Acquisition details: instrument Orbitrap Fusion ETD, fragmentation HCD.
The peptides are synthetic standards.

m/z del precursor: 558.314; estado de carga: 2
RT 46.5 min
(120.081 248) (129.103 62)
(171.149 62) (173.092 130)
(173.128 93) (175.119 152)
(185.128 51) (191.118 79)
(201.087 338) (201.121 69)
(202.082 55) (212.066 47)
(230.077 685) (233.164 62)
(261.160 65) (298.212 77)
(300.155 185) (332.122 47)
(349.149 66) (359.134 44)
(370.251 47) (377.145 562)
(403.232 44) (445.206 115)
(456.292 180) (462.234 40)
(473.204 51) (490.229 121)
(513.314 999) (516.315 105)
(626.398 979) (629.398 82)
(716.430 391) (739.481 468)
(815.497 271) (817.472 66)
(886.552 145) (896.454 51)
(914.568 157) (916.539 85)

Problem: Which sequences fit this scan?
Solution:
1. DNFLLGPALR 99%

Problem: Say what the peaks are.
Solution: 120.081: Imm-F, 175.119: y1, 185.128: AL internal, 202.082: a2, 212.066: b2-H2O, 230.077: b2, 233.164: FL-CO internal, 261.160: FL internal, 349.149: a3, 359.134: b3-H2O, 377.145: b3, 456.292: y4, 462.234: a4, 473.204: b4-NH3, 490.229: b4, 513.314: y5, 626.398: y6, 739.481: y7, 886.552: y8
Probably mixed in: AEVVSLLLDR/2 at m/z 557.83, with 201.087: b2, 300.155: b3, 403.232: y3, 516.315: y4, 629.398: y5, 716.430: y6, 815.497: y7, 914.568: y8